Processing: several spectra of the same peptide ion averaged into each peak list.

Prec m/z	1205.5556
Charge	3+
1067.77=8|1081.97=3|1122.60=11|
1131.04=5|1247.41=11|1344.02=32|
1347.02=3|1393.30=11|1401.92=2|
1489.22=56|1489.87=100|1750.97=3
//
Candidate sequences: {"[+28.0313]-S[+79.9663]TSSS[+79.9663]PPPPPPSSSLPQQEQEQDQQQLPLRR": "15%", "[+28.0313]-STS[+79.9663]SS[+79.9663]PPPPPPSSSLPQQEQEQDQQQLPLRR": "15%", "[+28.0313]-ST[+79.9663]SSS[+79.9663]PPPPPPSSSLPQQEQEQDQQQLPLRR": "10%", "[+28.0313]-STSS[+79.9663]S[+79.9663]PPPPPPSSSLPQQEQEQDQQQLPLRR": "5%", "other": "55%"}
Identified fragments under the best match:
* 1067.77 = y17++
* 1122.60 = b11-H3PO4+
* 1344.02 = y23++ or b24-H2O++
* 1489.22 = y26++

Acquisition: organism=Arabidopsis thaliana. Fragmentation technique: CID. Low-resolution MS/MS; allow 0.5 m/z on fragment masses.